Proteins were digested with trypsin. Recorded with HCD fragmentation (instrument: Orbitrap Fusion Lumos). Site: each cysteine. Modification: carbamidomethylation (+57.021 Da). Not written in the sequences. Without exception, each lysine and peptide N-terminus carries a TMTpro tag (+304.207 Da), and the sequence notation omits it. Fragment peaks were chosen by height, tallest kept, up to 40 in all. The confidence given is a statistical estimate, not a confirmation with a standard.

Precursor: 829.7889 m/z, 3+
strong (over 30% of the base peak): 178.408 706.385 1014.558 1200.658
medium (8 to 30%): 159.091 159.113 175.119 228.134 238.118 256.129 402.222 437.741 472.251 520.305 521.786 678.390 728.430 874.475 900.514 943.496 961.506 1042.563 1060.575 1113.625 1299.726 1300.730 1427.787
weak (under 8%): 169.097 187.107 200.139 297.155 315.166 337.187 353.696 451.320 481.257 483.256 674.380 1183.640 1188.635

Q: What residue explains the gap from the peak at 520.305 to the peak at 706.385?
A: Subtraction gives 186.080, which matches the residue mass of tryptophan (W) (186.079).

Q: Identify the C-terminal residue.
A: Arginine (R)

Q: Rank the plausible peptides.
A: TNWPASVQVSVNATPLTIER
Probability correct: 99%
Other contenders: -

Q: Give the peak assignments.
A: 159.09 = immonium W | 159.11 = int. SV-CO | 169.10 = int. PA | 175.12 = y1 | 187.11 = int. SV | 200.14 = int. VQ-CO | 228.13 = int. VQ | 238.12 = int. PAS-H2O | 256.13 = int. PAS | 297.16 = int. SVQ-H2O | 315.17 = int. SVQ | 483.26 = int. PASVQ | 520.31 = b2 | 678.39 = a3 | 706.39 = b3 | 728.43 = y6 | 874.48 = b5 | 900.51 = y8 | 943.50 = b6-H2O | 961.51 = b6 | 1014.56 = y9 | 1042.56 = b7-H2O | 1060.58 = b7 | 1113.63 = y10 | 1183.64 = y11-NH3 | 1188.64 = b8 | 1200.66 = y11 | 1299.73 = y12 | 1300.73 = y12 13C | 1427.79 = y13

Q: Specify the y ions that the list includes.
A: y1, y6, y8, y9, y10, y11, y12 and y13.

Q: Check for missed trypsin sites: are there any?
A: None.